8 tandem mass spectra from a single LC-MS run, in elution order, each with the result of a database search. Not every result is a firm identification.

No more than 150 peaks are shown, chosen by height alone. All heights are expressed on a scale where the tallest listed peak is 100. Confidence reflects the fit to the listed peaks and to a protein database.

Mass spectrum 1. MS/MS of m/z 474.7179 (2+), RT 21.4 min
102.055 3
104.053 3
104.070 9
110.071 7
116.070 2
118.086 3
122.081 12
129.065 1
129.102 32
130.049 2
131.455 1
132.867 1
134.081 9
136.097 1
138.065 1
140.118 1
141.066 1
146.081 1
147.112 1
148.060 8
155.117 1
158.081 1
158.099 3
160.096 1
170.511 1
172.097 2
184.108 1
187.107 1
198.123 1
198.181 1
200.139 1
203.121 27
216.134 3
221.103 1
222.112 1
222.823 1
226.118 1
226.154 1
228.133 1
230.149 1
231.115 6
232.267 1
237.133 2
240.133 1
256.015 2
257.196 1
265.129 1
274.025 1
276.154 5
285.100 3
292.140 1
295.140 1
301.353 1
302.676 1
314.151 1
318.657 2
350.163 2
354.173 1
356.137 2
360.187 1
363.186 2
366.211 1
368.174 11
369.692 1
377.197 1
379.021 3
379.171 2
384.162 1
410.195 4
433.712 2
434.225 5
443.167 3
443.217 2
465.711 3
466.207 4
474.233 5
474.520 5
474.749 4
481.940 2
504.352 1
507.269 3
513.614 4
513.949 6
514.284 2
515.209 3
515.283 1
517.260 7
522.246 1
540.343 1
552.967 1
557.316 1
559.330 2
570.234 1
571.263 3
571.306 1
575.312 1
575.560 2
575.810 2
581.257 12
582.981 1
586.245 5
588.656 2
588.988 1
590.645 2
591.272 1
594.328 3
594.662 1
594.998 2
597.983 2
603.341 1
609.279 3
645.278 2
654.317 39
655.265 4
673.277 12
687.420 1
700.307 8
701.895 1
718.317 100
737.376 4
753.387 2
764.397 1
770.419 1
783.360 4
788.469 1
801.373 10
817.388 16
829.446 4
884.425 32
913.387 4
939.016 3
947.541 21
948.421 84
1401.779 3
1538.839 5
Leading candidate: MVHM(+15.99)ASKE
P(correct): 0.99
Other possibilities: none in contention
Ions assigned:
- 148.060: y1+
- 276.154: y2+
- 363.186: y3+
- 434.225: y4+
- 581.257: y5+
- 718.317: y6+
- 817.388: y7+
- 231.115: b2+
- 368.174: b3+
- 515.209: b4+
- 586.245: b5+
- 673.277: b6+
- 801.373: b7+
- 130.049: y1-H2O+
- 517.260: y5-CH4SO+
- 654.317: y6-CH4SO+
- 700.307: y6-H2O+
- 753.387: y7-CH4SO+
- 350.163: b3-H2O+
- 522.246: b5-CH4SO+
- 609.279: b6-CH4SO+
- 655.265: b6-H2O+
- 737.376: b7-CH4SO+
- 783.360: b7-H2O+
- 203.121: a2+
- 645.278: a6+
- 465.711: precursor-H2O++
- 466.207: precursor-NH3++
- 948.421: precursor+
- 198.123: internal SK-H2O
- 216.134: internal SK
- 237.133: internal VH
- 285.100: internal HM(+15.99)
- 356.137: internal HM(+15.99)A
- 443.167: internal HM(+15.99)AS
- 102.055: immonium E
- 104.053: immonium M
- 110.071: immonium H

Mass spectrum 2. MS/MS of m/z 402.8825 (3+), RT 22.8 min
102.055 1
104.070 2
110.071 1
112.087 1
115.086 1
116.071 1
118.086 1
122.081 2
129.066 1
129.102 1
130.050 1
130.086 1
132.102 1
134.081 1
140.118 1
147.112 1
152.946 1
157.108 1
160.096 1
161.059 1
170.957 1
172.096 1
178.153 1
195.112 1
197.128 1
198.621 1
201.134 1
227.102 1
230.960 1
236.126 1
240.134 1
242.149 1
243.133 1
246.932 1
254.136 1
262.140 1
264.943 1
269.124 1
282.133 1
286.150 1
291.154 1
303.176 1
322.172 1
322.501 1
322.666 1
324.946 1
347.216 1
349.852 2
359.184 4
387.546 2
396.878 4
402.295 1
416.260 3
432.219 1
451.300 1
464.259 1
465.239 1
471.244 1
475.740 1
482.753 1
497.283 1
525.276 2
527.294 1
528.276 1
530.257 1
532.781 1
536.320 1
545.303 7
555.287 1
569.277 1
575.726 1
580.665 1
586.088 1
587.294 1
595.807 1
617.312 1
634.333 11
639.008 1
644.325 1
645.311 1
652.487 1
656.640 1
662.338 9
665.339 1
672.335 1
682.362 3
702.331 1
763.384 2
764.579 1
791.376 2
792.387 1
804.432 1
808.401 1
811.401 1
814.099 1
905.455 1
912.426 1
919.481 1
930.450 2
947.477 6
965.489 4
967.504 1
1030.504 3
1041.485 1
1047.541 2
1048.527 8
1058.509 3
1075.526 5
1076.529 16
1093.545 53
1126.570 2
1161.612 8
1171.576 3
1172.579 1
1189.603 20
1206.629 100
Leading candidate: (-17.03)-QKREHERQL
P(correct): 0.95
Other possibilities: none in contention
Ions assigned:
- 132.102: y1+
- 416.260: y3+
- 545.303: y4+
- 682.362: y5+
- 811.401: y6+
- 967.504: y7+
- 240.134: b2+
- 198.621: b3++
- 525.276: b4+
- 662.338: b5+
- 791.376: b6+
- 947.477: b7+
- 1075.526: b8+
- 242.149: y2-H2O+
- 243.133: y2-NH3+
- 527.294: y4-H2O+
- 528.276: y4-NH3+
- 665.339: y5-NH3+
- 475.740: y7-NH3++
- 254.136: b4-H2O++
- 644.325: b5-H2O+
- 645.311: b5-NH3+
- 322.666: b5-H2O++
- 930.450: b7-NH3+
- 465.239: b7-H2O++
- 1058.509: b8-NH3+
- 497.283: a4+
- 763.384: a6+
- 919.481: a7+
- 1047.541: a8+
- 396.878: precursor-H2O+++
- 1206.629: precursor+
- 102.055: immonium E
- 110.071: immonium H
- 112.087: immonium R-NH3

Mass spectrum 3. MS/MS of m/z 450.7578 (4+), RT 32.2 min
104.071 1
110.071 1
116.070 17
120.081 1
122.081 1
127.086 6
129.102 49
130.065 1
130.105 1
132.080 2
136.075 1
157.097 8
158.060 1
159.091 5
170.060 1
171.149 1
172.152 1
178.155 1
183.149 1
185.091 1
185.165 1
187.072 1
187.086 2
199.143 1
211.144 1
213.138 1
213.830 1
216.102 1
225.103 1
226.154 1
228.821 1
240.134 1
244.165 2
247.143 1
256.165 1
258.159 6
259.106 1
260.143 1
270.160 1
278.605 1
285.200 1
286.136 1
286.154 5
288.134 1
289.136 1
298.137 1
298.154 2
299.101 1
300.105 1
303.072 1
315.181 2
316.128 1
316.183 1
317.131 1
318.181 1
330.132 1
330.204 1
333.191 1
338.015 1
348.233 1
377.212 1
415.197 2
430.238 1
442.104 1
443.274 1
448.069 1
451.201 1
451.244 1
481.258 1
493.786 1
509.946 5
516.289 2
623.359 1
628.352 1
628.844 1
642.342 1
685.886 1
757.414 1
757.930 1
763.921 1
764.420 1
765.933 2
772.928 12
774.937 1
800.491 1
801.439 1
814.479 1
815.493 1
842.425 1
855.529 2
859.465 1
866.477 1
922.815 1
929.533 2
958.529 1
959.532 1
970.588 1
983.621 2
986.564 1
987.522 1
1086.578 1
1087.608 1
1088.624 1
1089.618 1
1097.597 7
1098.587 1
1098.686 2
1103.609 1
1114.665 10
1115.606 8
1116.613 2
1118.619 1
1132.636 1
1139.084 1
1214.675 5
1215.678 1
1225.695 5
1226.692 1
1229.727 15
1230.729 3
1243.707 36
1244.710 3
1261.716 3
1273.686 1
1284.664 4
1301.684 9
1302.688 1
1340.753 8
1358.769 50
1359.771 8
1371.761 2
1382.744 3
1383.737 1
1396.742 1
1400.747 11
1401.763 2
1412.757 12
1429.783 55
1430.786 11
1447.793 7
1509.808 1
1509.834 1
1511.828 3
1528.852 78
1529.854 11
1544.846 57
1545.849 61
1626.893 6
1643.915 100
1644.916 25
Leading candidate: GVVWEMKRKQKWKP
P(correct): 0.95
Other possibilities: none in contention
Ions assigned:
- 116.070: y1+
- 244.165: y2+
- 970.588: y7+
- 1098.686: y8+
- 1229.727: y9+
- 1358.769: y10+
- 1544.846: y11+
- 772.928: y11++
- 1643.915: y12+
- 157.097: b2+
- 256.165: b3+
- 685.886: b11++
- 226.154: y2-H2O+
- 1340.753: y10-H2O+
- 763.921: y11-H2O++
- 764.420: y11-NH3++
- 1626.893: y12-NH3+
- 1097.597: b9-NH3+
- 129.102: a2+
- 171.149: internal VV-CO
- 199.143: internal VV
- 258.159: internal VW-CO
- 260.143: internal MK
- 285.200: internal KR
- 286.154: internal VW
- 288.134: internal WE-CO
- 315.181: internal KW
- 316.128: internal WE
- 415.197: internal VWE
- 443.274: internal KWK
- 159.091: immonium W
- 130.105: a2+ 13C
- 172.152: internal VV-CO 13C
- 289.136: internal WE-CO 13C
- 316.183: internal KW 13C
- 317.131: internal WE 13C
- 1230.729: y9+ 13C
- 1359.771: y10+ 13C
- 1545.849: y11+ 13C
- 1644.916: y12+ 13C

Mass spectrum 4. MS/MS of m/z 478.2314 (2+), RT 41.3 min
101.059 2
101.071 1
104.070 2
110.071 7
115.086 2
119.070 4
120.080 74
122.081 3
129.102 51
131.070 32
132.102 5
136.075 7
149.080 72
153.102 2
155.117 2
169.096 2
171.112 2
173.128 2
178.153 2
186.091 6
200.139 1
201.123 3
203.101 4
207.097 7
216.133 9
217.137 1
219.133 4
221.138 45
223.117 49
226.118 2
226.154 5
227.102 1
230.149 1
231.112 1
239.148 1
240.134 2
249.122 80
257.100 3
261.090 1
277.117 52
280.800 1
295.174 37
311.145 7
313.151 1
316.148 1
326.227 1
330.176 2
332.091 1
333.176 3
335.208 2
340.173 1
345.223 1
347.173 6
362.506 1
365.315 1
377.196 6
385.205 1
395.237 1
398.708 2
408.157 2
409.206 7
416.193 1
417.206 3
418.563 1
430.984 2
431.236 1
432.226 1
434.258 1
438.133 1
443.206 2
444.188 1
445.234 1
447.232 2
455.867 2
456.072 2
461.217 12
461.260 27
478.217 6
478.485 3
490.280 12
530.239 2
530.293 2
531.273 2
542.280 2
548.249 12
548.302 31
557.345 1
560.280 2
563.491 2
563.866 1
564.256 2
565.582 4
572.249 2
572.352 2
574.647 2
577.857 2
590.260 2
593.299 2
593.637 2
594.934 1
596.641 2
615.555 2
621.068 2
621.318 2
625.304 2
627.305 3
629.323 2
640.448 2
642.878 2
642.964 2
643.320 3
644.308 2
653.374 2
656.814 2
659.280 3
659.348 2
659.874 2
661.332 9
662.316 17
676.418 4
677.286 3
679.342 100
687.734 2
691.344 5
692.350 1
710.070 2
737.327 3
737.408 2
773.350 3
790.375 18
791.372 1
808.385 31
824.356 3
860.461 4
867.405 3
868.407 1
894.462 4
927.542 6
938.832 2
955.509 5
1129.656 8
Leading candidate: FEMSKNSL
P(correct): 0.95
Other possibilities: none in contention
Ions assigned:
- 132.102: y1+
- 219.133: y2+
- 333.176: y3+
- 548.302: y5+
- 679.342: y6+
- 340.173: y6++
- 808.385: y7+
- 277.117: b2+
- 408.157: b3+
- 737.327: b6+
- 824.356: b7+
- 201.123: y2-H2O+
- 316.148: y3-NH3+
- 530.293: y5-H2O+
- 531.273: y5-NH3+
- 661.332: y6-H2O+
- 662.316: y6-NH3+
- 790.375: y7-H2O+
- 249.122: a2+
- 216.133: internal SK
- 261.090: internal EM
- 330.176: internal SKN
- 347.173: internal MSK
- 417.206: internal SKNS
- 461.217: internal MSKN
- 120.080: immonium F
- 217.137: internal SK 13C
- 791.372: y7-H2O+ 13C

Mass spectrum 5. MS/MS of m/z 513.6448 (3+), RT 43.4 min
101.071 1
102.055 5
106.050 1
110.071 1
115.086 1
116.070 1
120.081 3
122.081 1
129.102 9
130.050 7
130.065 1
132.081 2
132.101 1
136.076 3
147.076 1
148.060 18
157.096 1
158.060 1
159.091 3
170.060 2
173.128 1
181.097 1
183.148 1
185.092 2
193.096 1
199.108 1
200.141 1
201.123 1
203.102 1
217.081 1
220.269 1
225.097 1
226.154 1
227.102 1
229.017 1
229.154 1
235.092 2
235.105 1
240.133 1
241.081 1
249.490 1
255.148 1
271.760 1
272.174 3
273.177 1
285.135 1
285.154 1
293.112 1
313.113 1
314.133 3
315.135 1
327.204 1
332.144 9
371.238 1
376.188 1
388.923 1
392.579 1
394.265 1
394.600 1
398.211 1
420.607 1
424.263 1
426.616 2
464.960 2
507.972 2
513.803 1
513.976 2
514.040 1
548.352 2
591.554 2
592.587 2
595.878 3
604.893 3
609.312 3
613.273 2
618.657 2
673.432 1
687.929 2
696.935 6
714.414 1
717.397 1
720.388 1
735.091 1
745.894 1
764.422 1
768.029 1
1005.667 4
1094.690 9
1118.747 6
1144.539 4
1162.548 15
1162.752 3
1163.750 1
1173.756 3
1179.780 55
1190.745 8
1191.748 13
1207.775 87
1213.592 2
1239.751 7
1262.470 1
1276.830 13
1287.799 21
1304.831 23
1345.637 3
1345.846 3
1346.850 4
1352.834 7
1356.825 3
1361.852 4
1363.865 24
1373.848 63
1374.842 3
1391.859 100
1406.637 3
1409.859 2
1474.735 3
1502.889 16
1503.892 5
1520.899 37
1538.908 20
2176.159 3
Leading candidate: WIIRKRIQLPSE
P(correct): 0.95
Other possibilities: none in contention
Ions assigned:
- 148.060: y1+
- 235.092: y2+
- 332.144: y3+
- 1239.751: y10+
- 1352.834: y11+
- 1094.690: b8+
- 1207.775: b9+
- 1304.831: b10+
- 1391.859: b11+
- 130.050: y1-H2O+
- 217.081: y2-H2O+
- 314.133: y3-H2O+
- 1190.745: b9-NH3+
- 595.878: b9-NH3++
- 1287.799: b10-NH3+
- 1373.848: b11-H2O+
- 272.174: a2+
- 1179.780: a9+
- 1276.830: a10+
- 1363.865: a11+
- 507.972: precursor-NH3+++
- 1538.908: precursor+
- 157.096: internal PS-CO
- 185.092: internal PS
- 101.071: immonium Q
- 102.055: immonium E
- 159.091: immonium W
- 273.177: a2+ 13C
- 315.135: y3-H2O+ 13C
- 1374.842: b11-H2O+ 13C

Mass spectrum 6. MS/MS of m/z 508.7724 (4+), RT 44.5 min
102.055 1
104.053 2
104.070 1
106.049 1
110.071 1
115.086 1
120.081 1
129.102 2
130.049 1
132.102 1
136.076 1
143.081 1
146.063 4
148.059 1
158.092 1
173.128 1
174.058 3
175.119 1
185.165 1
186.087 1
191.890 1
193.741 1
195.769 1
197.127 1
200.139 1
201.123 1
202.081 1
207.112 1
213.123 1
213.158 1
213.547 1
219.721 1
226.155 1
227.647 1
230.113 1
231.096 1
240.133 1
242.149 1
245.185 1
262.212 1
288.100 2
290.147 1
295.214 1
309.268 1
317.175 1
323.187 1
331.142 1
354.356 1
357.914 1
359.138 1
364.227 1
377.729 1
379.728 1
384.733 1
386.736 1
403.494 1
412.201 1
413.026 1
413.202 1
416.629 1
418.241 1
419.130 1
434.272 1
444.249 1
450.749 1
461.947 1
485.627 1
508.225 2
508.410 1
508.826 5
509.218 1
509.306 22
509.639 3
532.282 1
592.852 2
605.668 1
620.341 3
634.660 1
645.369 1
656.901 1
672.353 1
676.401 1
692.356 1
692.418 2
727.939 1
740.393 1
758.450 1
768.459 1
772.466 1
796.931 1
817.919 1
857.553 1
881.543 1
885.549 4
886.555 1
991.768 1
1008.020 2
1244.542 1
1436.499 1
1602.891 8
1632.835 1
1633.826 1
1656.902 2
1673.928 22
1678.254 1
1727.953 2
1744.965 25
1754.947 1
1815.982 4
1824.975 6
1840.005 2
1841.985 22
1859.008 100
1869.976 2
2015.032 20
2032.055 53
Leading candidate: (+42.01)-MNAAGVRMVVTRARSRGTG
P(correct): 0.60
Other possibilities: none in contention
Ions assigned:
- 317.175: y6++
- 1602.891: y15+
- 1673.928: y16+
- 1744.965: y17+
- 1859.008: y18+
- 620.341: y18+++
- 174.058: b1+
- 288.100: b2+
- 359.138: b3+
- 1656.902: y16-NH3+
- 1727.953: y17-NH3+
- 1841.985: y18-NH3+
- 146.063: a1+
- 331.142: a3+
- 2032.055: precursor+
- 158.092: internal NA-CO
- 173.128: internal VT-CO
- 186.087: internal NA
- 201.123: internal VT
- 104.053: immonium M
Probably co-isolated: AAAKLALEIINKDR (3+), giving b2+ 143.081, y1+ 175.119, y2+ 290.147, y3+ 418.241, y4+ 532.282, y5+ 645.369, y6+ 758.450, b8+ 768.459, b9+ 881.543

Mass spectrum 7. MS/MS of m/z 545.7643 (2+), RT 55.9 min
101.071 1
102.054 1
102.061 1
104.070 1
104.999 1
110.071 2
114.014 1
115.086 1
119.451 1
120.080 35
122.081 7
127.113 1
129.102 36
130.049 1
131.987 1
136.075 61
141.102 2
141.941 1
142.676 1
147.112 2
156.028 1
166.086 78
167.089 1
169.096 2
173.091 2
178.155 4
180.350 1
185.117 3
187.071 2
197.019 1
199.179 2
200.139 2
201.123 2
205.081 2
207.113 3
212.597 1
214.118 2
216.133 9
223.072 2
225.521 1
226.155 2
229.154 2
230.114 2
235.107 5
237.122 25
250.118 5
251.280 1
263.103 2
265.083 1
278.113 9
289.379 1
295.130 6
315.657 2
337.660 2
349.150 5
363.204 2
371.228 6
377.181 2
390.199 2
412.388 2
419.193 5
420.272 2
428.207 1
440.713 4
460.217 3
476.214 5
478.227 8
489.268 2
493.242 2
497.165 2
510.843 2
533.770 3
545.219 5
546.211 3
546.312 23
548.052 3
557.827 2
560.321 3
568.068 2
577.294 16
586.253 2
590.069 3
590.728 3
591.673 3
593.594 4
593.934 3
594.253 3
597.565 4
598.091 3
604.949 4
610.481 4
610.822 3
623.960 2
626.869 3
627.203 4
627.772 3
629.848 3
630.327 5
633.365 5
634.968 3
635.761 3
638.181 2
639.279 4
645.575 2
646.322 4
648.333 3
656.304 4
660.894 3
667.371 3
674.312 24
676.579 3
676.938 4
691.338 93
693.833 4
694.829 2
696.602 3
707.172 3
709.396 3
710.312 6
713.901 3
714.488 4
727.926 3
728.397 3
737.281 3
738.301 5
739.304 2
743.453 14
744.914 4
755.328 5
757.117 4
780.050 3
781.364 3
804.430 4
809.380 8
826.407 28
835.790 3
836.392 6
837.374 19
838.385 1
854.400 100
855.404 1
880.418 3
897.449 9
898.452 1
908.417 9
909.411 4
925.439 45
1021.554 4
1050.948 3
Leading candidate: SKFDVNYAF
P(correct): 0.95
Other possibilities: none in contention
Ions assigned:
- 166.086: y1+
- 237.122: y2+
- 216.133: b2+
- 363.204: b3+
- 478.227: b4+
- 577.294: b5+
- 691.338: b6+
- 854.400: b7+
- 925.439: b8+
- 710.312: y6-H2O+
- 493.242: y8-H2O++
- 460.217: b4-H2O+
- 674.312: b6-NH3+
- 337.660: b6-NH3++
- 836.392: b7-H2O+
- 837.374: b7-NH3+
- 419.193: b7-NH3++
- 908.417: b8-NH3+
- 826.407: a7+
- 207.113: internal YA-CO
- 214.118: internal VN
- 235.107: internal YA
- 250.118: internal NY-CO
- 263.103: internal FD
- 278.113: internal NY
- 349.150: internal NYA
- 377.181: internal VNY
- 476.214: internal FDVN
- 120.080: immonium F
- 136.075: immonium Y
- 167.089: y1+ 13C
- 838.385: b7-NH3+ 13C
- 855.404: b7+ 13C

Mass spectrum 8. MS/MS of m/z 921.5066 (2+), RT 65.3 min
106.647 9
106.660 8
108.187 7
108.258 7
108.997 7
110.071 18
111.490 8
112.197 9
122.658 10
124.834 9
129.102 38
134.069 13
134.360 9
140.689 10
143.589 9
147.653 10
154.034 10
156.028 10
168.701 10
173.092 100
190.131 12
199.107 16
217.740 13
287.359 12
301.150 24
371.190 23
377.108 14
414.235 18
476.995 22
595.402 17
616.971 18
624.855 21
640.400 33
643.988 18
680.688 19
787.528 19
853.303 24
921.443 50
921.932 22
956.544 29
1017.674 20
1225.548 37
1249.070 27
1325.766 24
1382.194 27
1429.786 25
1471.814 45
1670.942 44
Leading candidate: SGGVILIWSKTTVEPTPG
P(correct): 0.85
Other possibilities: none in contention
Ions assigned:
- 173.092: y2+
- 371.190: y4+
- 301.150: b4+
- 414.235: b5+
- 640.400: b7+
- 1471.814: b14+

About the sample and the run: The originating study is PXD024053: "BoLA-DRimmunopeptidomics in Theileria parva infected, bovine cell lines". This one is from Bos taurus. Digestion protocol: none (no protease).